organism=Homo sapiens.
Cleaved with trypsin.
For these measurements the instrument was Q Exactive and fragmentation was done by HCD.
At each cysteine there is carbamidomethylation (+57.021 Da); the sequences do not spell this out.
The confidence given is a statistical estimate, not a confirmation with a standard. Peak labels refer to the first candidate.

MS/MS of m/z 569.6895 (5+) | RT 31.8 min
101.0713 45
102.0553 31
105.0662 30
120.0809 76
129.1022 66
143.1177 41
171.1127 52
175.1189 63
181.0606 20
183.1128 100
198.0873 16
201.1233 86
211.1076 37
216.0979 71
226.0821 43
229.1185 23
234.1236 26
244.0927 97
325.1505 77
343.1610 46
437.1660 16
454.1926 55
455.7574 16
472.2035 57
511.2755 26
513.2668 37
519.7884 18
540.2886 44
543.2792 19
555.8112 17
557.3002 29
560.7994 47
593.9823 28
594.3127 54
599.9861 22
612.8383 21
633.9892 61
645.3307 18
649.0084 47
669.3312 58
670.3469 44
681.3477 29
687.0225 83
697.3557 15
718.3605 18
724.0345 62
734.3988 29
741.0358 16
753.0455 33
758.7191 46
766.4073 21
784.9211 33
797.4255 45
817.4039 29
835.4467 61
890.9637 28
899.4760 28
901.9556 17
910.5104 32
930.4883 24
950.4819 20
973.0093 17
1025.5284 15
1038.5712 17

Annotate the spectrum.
[(175.1189, "y1 +R"), (540.2886, "y4 +HLD"), (669.3312, "y5 +E"), (797.4255, "y6 +K"), (910.5104, "y7 +L"), (455.7574, "y7^2"), (1038.5712, "y8 +Q"), (519.7884, "y8^2"), (612.8383, "y10^2 +SV"), (670.3469, "y11^2 +D"), (734.3988, "y12^2 +K"), (784.9211, "y13^2 +T"), (835.4467, "y14^2 +T"), (557.3002, "y14^3"), (899.4760, "y15^2 +Q"), (599.9861, "y15^3"), (973.0093, "y16^2 +F"), (649.0084, "y16^3"), (687.0225, "y17^3 +N"), (758.7191, "y19^3 +SQ"), (229.1185, "b2 +EV"), (343.1610, "b3 +N"), (472.2035, "b4 +E"), (511.2755, "y8-NH3^2"), (890.9637, "y15-NH3^2"), (211.1076, "b2-H2O"), (325.1505, "b3-H2O"), (454.1926, "b4-H2O"), (102.0553, "a1"), (201.1233, "a2"), (198.0873, "int(SQ-H2O)"), (216.0979, "int(SQ)"), (226.0821, "int(NE-H2O)"), (244.0927, "int(NE)"), (101.0713, "imm Q"), (120.0809, "imm F")]

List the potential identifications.
EVNEVSQNFQTTKDSVQLKEHLDR
ID confidence: 0.99

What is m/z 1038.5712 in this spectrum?
You are looking at y8 at m/z 1038.5712, which corresponds to the last 8 residues (QLKEHLDR), charge 1+.

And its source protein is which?
Protein Niban 1 (NIBAN1, Q9BZQ8), residues 372 to 395.

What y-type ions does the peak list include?
y1, y4, y5, y6, y7, y8, y10, y11, y12, y13, y14, y15, y16, y17 and y19.